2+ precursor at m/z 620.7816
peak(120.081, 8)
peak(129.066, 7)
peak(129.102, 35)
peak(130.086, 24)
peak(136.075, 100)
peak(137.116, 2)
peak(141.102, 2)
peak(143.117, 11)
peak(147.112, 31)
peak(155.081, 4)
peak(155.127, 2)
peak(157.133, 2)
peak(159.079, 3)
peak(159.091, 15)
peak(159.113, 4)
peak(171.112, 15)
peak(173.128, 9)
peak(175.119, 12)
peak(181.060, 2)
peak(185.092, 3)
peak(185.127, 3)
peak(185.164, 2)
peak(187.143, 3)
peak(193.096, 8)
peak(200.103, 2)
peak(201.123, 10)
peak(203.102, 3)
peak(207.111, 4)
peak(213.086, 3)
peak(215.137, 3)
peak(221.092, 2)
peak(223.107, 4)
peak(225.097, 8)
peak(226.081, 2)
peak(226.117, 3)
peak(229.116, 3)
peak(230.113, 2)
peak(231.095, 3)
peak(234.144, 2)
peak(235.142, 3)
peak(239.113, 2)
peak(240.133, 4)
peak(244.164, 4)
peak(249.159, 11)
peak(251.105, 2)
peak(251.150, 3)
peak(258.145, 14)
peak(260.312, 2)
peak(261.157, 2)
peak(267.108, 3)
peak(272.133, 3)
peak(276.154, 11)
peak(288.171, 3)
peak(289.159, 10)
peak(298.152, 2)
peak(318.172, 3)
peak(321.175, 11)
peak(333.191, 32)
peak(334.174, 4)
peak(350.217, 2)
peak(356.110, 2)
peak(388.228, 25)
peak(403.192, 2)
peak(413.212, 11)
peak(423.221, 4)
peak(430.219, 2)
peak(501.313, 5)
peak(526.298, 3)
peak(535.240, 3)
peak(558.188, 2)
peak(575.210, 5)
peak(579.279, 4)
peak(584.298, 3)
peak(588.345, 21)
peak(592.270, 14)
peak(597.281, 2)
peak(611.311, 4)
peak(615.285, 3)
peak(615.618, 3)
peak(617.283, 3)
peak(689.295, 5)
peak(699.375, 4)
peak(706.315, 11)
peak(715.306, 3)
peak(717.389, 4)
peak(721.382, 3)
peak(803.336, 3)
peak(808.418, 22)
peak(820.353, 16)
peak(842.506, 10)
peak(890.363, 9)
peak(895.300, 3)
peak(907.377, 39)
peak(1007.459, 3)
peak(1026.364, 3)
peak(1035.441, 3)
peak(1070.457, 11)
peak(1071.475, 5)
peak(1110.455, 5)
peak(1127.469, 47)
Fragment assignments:
147.112 → y1 +K
333.191 → y2 +W
592.270 → y5 +GSD
820.353 → y7 +NN
907.377 → y8 +S
1070.457 → y9 +Y
1127.469 → y10 +G
171.112 → b2 +IG
334.174 → b3 +Y
706.315 → b7
129.102 → y1-H2O
130.086 → y1-NH3
803.336 → y7-NH3
1110.455 → y10-NH3
403.192 → b4-H2O
890.363 → b9-H2O
143.117 → a2
193.096 → internal GY-CO
221.092 → internal GY
136.075 → immonium Y
159.091 → immonium W
Sequence: IGYSNNGSDWK
Match probability: 0.99
Explained intensity: 53%
Species: Homo sapiens
Precursor neutral mass: 1239.549 Da
Residues the ladder does not order: S8-D9

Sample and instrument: The specimen is from Homo sapiens. Digestion: trypsin. Fragmentation by HCD.